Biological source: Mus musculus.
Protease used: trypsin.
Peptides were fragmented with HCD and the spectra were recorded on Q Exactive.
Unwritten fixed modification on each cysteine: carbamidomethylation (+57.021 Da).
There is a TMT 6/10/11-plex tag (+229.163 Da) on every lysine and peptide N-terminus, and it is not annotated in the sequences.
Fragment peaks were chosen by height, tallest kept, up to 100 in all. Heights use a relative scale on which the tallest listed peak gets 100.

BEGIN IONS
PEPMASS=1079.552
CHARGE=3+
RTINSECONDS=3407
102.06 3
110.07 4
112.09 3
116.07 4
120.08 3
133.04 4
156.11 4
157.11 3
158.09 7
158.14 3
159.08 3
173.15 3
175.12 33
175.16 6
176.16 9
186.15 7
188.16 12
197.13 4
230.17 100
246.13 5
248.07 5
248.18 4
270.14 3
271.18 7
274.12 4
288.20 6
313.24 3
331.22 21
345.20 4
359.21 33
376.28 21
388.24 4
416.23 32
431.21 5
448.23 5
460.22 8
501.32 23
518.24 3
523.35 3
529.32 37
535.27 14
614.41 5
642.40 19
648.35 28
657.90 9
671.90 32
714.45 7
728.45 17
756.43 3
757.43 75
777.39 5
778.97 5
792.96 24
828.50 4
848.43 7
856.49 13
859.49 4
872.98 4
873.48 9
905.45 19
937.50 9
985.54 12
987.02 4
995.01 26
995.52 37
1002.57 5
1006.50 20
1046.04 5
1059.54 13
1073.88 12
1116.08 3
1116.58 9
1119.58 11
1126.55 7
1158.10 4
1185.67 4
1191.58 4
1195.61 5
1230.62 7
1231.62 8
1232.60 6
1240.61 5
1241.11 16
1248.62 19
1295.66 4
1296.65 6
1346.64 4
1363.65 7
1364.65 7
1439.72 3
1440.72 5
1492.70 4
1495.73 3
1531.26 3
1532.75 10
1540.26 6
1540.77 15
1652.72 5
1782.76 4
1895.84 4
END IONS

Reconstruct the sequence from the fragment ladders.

For the precursor at m/z 1079.552 in charge state 3+, the neutral mass is 3235.634 Da.

In the y series, reading runs from the C-terminus and begins at water plus a proton (19.018):
y1 175.12: +156.10 = R
y2 288.20: +113.08 = L/I
y3 448.23: +160.03 = C(+57.02)
y4 535.27: +87.04 = S
y5 648.35: +113.08 = L/I
y6 777.39: +129.04 = E
y7 848.43: +71.04 = A
y8 905.45: +57.02 = G
y9 1006.50: +101.05 = T
y10 1119.58: +113.08 = L/I
y11 1248.62: +129.04 = E
y12 1363.65: +115.03 = D
y13 1492.70: +129.05 = E
y14 1652.72: +160.02 = C(+57.02)
Gap from the last y ion to MH+: 1583.92 = residues not identified by this step

For the b series, read from the N-terminus and start from a proton (1.007):
b1 359.21: +358.20 = E with the terminal +229.16
b2 416.23: +57.02 = G
b3 529.32: +113.09 = L/I
b4 642.40: +113.08 = L/I
b5 757.43: +115.03 = D
b6 856.49: +99.06 = V
b7 985.54: +129.05 = E

Given the precursor mass, the b ion at 985.54 and the y ion at 1652.72 break bonds that are 599.39 apart: residues not identified by this step

What the steps support is EGLLDVE<599.39>CEDELTGAELSCLR; they leave the rest open. Read L as L or I.

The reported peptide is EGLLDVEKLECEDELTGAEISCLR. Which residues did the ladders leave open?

K[+229.1629]LE weighs 599.385, for the gap of 599.39.
Its calculated mass is 3235.636 Da, and the precursor gives 3235.634.

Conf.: 99%
Explained peaks: y1 +R 175.12, y2 +L 288.20, y3 +C 448.23, y4 +S 535.27, y5 +I 648.35, y6 +E 777.39, y7 +A 848.43, y8 +G 905.45, y9 +T 1006.50, y10 +L 1119.58, y11 +E 1248.62, y12 +D 1363.65, y13 +E 1492.70, y14 +C 1652.72, y17(2+) +KLE 1126.55, y19(2+) +VE 1240.61, y23(2+) 1439.72, b1 +E 359.21, b2 +G 416.23, b3 +L 529.32, b4 +L 642.40, b5 +D 757.43, b6 +V 856.49, b7 +E 985.54, b8(2+) +K 671.90, b9(2+) +L 728.45, b10(2+) +E 792.96, b11(2+) +C 872.98, b12(2+) +E 937.50, b13(2+) +D 995.01, b14(2+) +E 1059.54, b15(2+) +L 1116.08, b18(2+) +TGA 1230.62, y1-H2O 157.11, y1-NH3 158.09, y2-NH3 271.18, y3-NH3 431.21, y4-NH3 518.24, b16-NH3(2+) 1158.10, a1 331.22, a2 388.24, a3 501.32, a4 614.41, a6 828.50, parent-NH3(3+) 1073.88, internal TG 159.08, internal CL-CO 246.13, internal SC 248.07, internal CL 274.12, immonium E 102.06, immonium R-NH3 112.09, immonium C(cam) 133.04, tag ion 230.17, b13(2+) 13C 995.52, y12 13C 1364.65